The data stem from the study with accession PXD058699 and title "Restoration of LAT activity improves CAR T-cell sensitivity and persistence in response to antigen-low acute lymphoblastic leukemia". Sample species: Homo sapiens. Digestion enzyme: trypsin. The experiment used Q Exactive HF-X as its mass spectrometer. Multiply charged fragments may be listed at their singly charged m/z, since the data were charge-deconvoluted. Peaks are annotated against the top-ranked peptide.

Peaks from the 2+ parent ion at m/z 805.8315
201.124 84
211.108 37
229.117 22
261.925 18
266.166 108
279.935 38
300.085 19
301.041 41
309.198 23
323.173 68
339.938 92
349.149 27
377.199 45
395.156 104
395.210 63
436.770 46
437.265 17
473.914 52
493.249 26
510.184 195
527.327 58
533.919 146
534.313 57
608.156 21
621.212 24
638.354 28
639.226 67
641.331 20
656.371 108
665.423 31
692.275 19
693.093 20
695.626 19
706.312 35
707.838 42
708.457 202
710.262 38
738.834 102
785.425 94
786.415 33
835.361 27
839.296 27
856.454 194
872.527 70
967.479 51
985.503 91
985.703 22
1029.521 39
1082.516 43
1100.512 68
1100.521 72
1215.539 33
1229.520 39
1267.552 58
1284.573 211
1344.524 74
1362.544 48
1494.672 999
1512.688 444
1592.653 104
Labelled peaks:
a2: 201.124
b2-H2O: 211.108
b2: 229.117
y2: 266.166
y3-H2O: 377.199
y3: 395.210
y8++: 493.249
y4: 527.327
b5-H2O: 608.156
y5-H2O: 638.354
y5: 656.371
y6: 785.425
y7: 856.454
y8-H2O: 967.479
y8: 985.503
y9-H2O: 1082.516
y9: 1100.521
y10: 1215.539
y11-H3PO4: 1284.573
b12-H3PO4: 1362.544
Matches:
1. EVS[Phospho]DDEAEEK[Label:2H(4)]EDK[Label:2H(4)] (prob. 0.99)
Mods: phosphorylation on S3, a SILAC label on K10 and a SILAC label on K13; Chemical formula: C60H88[2H]8N15O34P; Precursor error: +0.0 ppm; Explained intensity: 29%; Source protein: Heat shock protein HSP 90-alpha (HSP90AA1, P07900); Residues: 229-241; Order not shown by the fragments: E1-V2, D12-K13